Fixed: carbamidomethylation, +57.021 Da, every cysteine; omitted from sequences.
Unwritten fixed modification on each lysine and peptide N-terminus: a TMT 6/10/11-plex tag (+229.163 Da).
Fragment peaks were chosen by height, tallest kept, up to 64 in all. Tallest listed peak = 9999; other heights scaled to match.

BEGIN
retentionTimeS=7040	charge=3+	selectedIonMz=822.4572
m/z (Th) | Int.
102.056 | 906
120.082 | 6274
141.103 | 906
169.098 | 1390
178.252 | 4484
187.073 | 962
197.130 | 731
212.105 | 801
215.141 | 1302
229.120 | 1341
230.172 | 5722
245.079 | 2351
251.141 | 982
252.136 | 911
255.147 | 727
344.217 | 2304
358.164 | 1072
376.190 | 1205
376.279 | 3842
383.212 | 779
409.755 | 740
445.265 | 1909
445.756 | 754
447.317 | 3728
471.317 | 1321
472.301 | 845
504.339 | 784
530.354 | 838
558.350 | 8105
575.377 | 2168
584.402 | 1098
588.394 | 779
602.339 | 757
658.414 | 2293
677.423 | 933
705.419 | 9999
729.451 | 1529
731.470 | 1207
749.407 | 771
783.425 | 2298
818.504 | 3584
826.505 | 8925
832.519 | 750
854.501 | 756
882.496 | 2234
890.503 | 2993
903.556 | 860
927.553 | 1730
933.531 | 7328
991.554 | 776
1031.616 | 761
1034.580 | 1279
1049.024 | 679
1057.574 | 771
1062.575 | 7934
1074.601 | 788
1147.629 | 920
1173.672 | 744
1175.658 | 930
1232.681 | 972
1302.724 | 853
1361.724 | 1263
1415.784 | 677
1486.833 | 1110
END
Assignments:
| m/z | ion |
|---|---|
| 705.419 | b5 |
| 826.505 | y6-CH4SO |
| 558.350 | b4 |
| 1062.575 | b8 |
| 933.531 | b7 |
| 120.082 | Imm-F |
| 230.172 | intact tag |
| 376.279 | y1 |
| 447.317 | y2 |
| 818.504 | b6 |
| 890.503 | y6 |
| 245.079 | int(DE) |
| 344.217 | b2 |
| 658.414 | y4-CH4SO |
| 575.377 | y3 |
| 445.265 | b3 |
| 927.553 | y7-CH4SO |
| 729.451 | y5-CH4SO |
| 169.098 | int(PA) |
| 229.120 | int(LD) |
| 215.141 | int(TL) |
| 1034.580 | a8 |
| 1361.724 | b11 |
| 376.190 | int(FLD) |
| 358.164 | int(LDE) |
| 1232.681 | b10 |
| 187.073 | int(GE) |
| 677.423 | a5 |
| 1175.658 | b9 |
| 102.056 | Imm-E |
| 141.103 | int(PA-CO) |
| 530.354 | a4 |
| 991.554 | y7 |
| 445.756 | y6++ |
| 197.130 | int(TL-H2O) |
Leading candidate: GGTLFLDELGELTPAM[Oxidation]QAK
Probability correct: 90%
Competing matches: GGTLFLDELGELTP[Oxidation]AMQAK - 5%
Too few site-determining ions to place the modification firmly.
Modifications: oxidation on M16 | Error: +8.5 ppm | Matched intensity: 76% | Cleavages seen: 15 of 18 | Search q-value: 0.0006 | Source protein: Stage 0 sporulation protein A homolog (Dhaf_0198, B8FZI3) | Position in protein: 238-256 | Taxon: Desulfitobacterium hafniense | Order not fixed by the main ion series: G1-G2, P14-M16

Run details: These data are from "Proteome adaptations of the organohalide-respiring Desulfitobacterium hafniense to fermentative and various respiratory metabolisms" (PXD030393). The sample comes from Desulfitobacterium hafniense DCB-2. The sample: strain: DCB-2; material: cells; extract: OFF-Gel peptide fraction; fraction: 01. The peptides come from proteins digested with trypsin. Spectra were recorded on Orbitrap Fusion Lumos using HCD fragmentation.